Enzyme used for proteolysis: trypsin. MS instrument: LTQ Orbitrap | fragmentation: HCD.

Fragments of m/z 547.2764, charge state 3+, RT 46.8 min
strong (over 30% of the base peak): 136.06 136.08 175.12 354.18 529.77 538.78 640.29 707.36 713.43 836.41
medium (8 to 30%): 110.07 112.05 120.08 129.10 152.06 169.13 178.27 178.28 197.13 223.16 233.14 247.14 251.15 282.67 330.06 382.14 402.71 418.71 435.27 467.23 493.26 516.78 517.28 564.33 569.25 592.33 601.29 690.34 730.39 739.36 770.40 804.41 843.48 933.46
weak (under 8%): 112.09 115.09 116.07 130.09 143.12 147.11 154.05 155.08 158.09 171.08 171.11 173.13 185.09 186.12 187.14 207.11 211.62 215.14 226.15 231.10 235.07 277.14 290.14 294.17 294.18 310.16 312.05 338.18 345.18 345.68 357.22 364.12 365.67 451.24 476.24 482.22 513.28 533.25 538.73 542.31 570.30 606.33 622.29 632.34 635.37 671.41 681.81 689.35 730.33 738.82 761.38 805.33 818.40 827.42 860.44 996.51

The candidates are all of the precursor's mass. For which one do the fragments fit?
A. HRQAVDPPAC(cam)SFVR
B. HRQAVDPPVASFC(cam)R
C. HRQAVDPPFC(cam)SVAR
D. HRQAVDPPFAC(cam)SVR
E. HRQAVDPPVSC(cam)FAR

B, HRQAVDPPVASFC(cam)R.

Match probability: 99%
Matched peaks:
- 354.18: b6(2+)
- 707.36: b6
- 640.29: y5
- 836.41: y7
- 175.12: y1
- 110.07: immonium H
- 933.46: y8
- 739.36: y6
- 467.23: y8(2+)
- 569.25: y4
- 247.14: b4(2+)
- 120.08: immonium F
- 402.71: b7(2+)
- 592.33: b5
- 169.13: int. PV-CO
- 493.26: b4
- 418.71: y7(2+)
- 804.41: b7
- 601.29: y11-NH3(2+)
- 564.33: a5
- 197.13: int. PV
- 689.35: b6-H2O
- 451.24: b8(2+)
- 277.14: b2-NH3
- 345.18: b6-H2O(2+)
- 158.09: y1-NH3
- 171.11: int. AV
- 112.09: immonium R-NH3
- 482.22: y3
- 294.18: int. PPV
- 294.17: b2
- 818.40: y7-H2O
- 476.24: b4-NH3
- 211.62: b3(2+)
- 143.12: int. AV-CO